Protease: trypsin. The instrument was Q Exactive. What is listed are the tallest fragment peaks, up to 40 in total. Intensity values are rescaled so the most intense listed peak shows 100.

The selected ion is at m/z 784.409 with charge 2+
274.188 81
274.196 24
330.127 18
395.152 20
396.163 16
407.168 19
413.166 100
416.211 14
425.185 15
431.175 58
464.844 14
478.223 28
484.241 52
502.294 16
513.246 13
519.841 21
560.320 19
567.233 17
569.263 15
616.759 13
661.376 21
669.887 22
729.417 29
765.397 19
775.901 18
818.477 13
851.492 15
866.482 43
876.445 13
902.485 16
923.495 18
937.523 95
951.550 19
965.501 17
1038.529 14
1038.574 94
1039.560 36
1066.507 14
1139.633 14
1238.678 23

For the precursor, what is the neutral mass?
In daltons, 1566.803, from (m/z − 1.00728) × 2.

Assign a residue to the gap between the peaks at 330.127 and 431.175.
Measured gap 101.048 versus residue mass 101.048: a match to threonine (T).

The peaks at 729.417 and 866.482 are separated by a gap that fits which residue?
A difference of 137.065 is observed; it matches histidine (H), residue mass 137.059.

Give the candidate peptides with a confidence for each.
DDVTVTAHNLLDVR (99%)

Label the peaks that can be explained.
413.17 (b(4)-H2O+), 937.52 (y(8)+), 1038.57 (y(9)+), 274.19 (y(2)+), 431.18 (b(4)+), 866.48 (y(7)+), 729.42 (y(6)+), 1238.68 (y(11)+), 560.32 (y(10)-H2O++), 330.13 (b(3)+), 775.90 (prec-NH3++), 502.29 (y(4)+), 1066.51 (b(10)+)